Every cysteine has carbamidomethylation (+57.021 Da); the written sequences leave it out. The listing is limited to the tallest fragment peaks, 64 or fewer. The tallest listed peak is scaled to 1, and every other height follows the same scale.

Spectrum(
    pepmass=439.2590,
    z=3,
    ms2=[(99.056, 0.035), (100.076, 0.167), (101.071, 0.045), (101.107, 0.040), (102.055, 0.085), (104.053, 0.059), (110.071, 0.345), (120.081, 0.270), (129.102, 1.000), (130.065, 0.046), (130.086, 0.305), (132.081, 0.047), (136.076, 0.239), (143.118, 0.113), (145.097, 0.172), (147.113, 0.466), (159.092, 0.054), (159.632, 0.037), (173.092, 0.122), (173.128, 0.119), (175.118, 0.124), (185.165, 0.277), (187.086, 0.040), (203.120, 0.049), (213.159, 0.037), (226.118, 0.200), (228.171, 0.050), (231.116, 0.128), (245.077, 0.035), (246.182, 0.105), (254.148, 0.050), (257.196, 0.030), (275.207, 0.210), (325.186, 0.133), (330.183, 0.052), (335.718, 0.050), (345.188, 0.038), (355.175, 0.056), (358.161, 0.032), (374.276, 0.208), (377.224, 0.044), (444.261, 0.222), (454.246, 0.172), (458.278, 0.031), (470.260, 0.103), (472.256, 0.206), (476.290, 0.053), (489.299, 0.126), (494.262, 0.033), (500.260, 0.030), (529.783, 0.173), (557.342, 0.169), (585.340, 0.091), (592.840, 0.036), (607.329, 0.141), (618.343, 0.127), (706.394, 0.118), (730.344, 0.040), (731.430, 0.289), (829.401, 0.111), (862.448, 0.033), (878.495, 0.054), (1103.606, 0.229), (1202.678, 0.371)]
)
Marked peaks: y1 (147.113), y2 (275.207), y3 (374.276), y4 (489.299), y5 (618.343), y6 (731.430), y7 (878.495), y9 (1103.606), y10 (1202.678), b2 (213.159), b5 (585.340), y1-H2O (129.102), y1-NH3 (130.086), y2-H2O (257.196), y10-H2O++ (592.840), a2 (185.165), a5 (557.342), VD(-h2o)K internal (325.186), LED internal (358.161), VD(-h2o)KF internal (472.256), Imm-K (101.107), Imm-E (102.055), Imm-F (120.081)
Top candidate: LVD(-h2o)KFLEDVKK - 0.90
Theoretical neutral mass: 1314.7547 Da; Precursor error: +0.3 ppm; Backbone bonds with an ion: 9 of 10; Protein: Alpha-1-antitrypsin (SERPINA1, P01009); Residues: 150-160; Taxon: Homo sapiens

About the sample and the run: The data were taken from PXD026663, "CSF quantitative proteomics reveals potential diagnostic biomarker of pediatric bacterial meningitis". Species sampled: Homo sapiens. Experimental condition: material: cerebrospinal fluid. Proteins were proteolysed with trypsin. Measurements were performed with Q Exactive as the instrument. Note that fragments of known charge are reported as if singly charged.